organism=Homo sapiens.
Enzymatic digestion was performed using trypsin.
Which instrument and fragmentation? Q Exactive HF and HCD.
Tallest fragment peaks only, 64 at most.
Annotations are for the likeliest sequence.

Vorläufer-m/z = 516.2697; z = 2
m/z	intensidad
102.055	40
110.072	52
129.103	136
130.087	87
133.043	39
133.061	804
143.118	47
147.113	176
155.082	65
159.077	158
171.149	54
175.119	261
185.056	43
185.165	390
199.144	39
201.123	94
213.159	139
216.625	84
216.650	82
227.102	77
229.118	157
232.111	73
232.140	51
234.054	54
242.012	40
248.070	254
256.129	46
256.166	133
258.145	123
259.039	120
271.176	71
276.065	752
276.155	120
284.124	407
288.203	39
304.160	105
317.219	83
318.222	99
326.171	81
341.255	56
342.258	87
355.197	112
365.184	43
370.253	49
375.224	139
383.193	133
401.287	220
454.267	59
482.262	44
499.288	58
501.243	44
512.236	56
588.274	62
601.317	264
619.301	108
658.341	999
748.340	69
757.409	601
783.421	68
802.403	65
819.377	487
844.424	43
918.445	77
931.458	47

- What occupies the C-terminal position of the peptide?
  R, that is, arginine.

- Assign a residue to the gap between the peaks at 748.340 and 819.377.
  Peak-to-peak difference 71.037; matches alanine (A), residue mass 71.037.

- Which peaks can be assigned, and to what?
  imm E at 102.055; imm C(cam) at 133.043; y1 at 175.119; a2 at 185.165; b2 at 213.159; y5 at 619.301; y6 at 748.340; y7 at 819.377; y8 at 918.445

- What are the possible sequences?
  - IVAEC[Carbamidomethyl]NAVR 99%
Another precursor seems to contribute: DC[Carbamidomethyl]VGPEVEK [z=2] - y1 at 147.113; b2 at 276.065; y2 at 276.155; y3 at 375.224; y5 at 601.317; y6 at 658.341; y7 at 757.409